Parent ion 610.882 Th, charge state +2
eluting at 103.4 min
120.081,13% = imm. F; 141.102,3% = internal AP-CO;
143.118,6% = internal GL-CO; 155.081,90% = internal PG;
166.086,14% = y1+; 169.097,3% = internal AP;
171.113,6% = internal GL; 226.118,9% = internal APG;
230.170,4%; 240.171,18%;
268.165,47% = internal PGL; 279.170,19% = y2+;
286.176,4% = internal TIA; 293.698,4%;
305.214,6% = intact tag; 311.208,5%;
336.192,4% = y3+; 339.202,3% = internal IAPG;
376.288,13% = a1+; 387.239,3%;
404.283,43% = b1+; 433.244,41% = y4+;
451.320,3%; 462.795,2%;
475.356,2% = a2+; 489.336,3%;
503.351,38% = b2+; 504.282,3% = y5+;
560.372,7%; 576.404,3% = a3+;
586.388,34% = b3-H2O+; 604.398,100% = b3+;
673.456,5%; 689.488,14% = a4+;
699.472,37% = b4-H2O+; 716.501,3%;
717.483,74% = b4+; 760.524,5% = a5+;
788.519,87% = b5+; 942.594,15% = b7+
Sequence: [TMTpro]-VVTIAPGLF, 0.99
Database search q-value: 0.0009; From protein: 3-hydroxyacyl-CoA dehydrogenase type-2 (Hsd17b10, O70351); Location: 193-201; Organism: Rattus norvegicus; Measured neutral mass: 1219.749 Da; Specificity: one end was not made by the enzyme

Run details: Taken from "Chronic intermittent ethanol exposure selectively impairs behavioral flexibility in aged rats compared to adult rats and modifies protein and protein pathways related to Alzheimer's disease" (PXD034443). Species: Rattus norvegicus. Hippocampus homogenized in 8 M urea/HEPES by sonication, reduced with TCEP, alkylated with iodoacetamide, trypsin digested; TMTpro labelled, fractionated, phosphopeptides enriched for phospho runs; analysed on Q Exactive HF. Sample conditions: material: hippocampus; time: young adult (8 weeks old at start); tmt mix: ethanol gavage and water gavage rats; fraction: 17. The proteins were cleaved with trypsin. Spectrometer: Q Exactive HF.